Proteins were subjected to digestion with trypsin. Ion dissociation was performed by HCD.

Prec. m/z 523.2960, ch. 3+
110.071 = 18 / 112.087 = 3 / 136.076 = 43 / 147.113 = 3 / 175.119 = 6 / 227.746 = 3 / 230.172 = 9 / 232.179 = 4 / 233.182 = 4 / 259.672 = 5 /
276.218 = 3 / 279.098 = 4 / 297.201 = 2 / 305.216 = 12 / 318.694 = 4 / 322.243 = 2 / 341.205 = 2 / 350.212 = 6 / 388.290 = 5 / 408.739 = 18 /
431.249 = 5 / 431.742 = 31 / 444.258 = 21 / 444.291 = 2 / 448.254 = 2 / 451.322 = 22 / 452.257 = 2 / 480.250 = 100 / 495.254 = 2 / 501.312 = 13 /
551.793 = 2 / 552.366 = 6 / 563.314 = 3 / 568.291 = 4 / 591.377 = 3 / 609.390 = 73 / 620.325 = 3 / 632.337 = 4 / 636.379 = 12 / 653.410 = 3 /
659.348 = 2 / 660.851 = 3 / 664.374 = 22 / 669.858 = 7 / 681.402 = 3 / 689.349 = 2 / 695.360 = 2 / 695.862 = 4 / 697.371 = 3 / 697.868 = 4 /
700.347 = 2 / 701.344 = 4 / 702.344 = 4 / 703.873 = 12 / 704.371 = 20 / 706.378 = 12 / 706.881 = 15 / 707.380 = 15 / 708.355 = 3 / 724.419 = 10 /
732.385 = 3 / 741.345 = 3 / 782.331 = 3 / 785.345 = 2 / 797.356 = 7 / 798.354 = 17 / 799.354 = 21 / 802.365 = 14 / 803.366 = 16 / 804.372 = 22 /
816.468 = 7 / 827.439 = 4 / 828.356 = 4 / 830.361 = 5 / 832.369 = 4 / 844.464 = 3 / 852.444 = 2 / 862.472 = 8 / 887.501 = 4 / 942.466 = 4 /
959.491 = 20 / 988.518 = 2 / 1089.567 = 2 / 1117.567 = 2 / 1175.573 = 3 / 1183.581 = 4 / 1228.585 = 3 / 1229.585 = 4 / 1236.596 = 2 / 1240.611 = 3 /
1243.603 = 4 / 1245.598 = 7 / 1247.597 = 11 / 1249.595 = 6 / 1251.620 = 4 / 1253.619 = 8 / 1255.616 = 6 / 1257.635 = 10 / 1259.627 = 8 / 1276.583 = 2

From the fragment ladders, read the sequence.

The precursor at m/z 523.2960 with charge 3+ has a neutral mass of 1566.866 Da.

Stepping through the y ions from the C-terminus, beginning from water plus a proton (19.018):
y1 451.322: +432.304 = K(+304.21)
y2 552.366: +101.044 = T
y3 609.390: +57.024 = G
y4 724.419: +115.029 = a gap consistent with D
Spacing between the final y ion and MH+: 843.45 = a gap, left open

b-ion ladder, read starting at the N-terminus, from a single proton (1.007):
b 681.402: +680.395 = a gap, left open
b 844.464: +163.062 = Y
b 959.491: +115.027 = a gap consistent with D
b 1117.567: +158.076 = a mass that would fit A + S, or G + T
Subtracting water and the last b ion from MH+: 432.30 = K(+304.21)

The steps fix <680.395>Y<115.027>GTK(tmtpro), where a mass stands for residues that they leave open.

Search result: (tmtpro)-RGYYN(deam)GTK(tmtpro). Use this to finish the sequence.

Gap 680.395 -> (tmtpro)-RGY (680.393)
Gap 115.027 -> N(deam) (115.027)
Peptide mass: 1566.865 Da (calculated).

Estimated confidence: near certain
Fragment matches: R-NH3 immonium at 112.087, Y immonium at 136.076, b2^2 at 259.672, internal YN(deam) at 279.098, cleaved tag at 305.216, b3^2 at 341.205, y1 at 451.322, b5^2 at 480.250, b2-NH3 at 501.312, y2 at 552.366, y3-H2O at 591.377, y3 at 609.390, a3 at 653.410, b3-NH3 at 664.374, b3 at 681.402, y4 at 724.419, a4 at 816.468, b4-NH3 at 827.439, b4 at 844.464, b5-NH3 at 942.466, b5 at 959.491, a7 at 1089.567, b7 at 1117.567